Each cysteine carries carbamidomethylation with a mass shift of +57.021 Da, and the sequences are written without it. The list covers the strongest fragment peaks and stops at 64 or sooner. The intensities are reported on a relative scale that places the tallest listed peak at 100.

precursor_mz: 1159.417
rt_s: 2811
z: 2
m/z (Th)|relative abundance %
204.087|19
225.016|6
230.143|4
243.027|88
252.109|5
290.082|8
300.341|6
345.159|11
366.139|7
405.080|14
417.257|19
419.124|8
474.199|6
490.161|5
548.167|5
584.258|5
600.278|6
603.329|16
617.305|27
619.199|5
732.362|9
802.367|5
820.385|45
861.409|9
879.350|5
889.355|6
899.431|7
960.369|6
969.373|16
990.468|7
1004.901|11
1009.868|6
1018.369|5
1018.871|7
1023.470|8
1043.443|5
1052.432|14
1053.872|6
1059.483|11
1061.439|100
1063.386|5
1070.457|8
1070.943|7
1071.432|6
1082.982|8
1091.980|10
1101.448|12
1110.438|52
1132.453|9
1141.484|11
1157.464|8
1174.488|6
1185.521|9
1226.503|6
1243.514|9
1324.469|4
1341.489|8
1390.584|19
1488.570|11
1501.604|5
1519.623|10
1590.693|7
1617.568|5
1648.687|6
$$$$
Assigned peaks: 417.257 y_4; 603.329 y_6 +GE; 732.362 y_7 +E; 861.409 y_8 +E; 990.468 y_9 +E; 1157.464 y_10 +S[Phospho]; 345.159 b_3 +IAC; 474.199 b_4 +E; 879.350 b_7 +EEF; 1059.483 y_10-H3PO4; 1174.488 y_11-H3PO4; 1341.489 y_12-H3PO4; 1488.570 y_13-H3PO4; 1018.369 y_17-H3PO4++; 1053.872 y_18-H3PO4++; 1063.386 b_9-H3PO4; 1110.438 p-H3PO4++; 419.124 internal-CEE; 490.161 internal-ACEE; 548.167 internal-CEEE; 1018.871 y_17-H3PO4++ iso1
Ranked matches: {"IACEEEFS[Phospho]DS[Phospho]EEEGEGGRK": "confident, 99%"}
Chemical formula: C86H134N24O45P2S
Calculated mass: 2316.8131 Da
Backbone bonds with an ion: 9 of 18
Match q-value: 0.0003
From protein: Histone deacetylase 1 (HDAC1, Q13547)
Stretches of unproven order: I1-C3, E5-F7, S8-D9, G14-E15, G16-K19

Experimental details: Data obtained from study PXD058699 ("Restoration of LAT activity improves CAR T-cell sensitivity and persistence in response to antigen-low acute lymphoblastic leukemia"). The origin of the sample is Homo sapiens. Conditions of this sample: strain: Jurkat (CD22BBz CAR clone) co-incubated with NALM6; material: cells; time: 15 min co-incubation; extract: phosphopeptides (TiO2 and Fe-NTA enrichment); fraction: high pH fraction 6. Digestion of the proteins employed trypsin. The peptide ions were fragmented by HCD; the mass spectrometer was Q Exactive HF-X.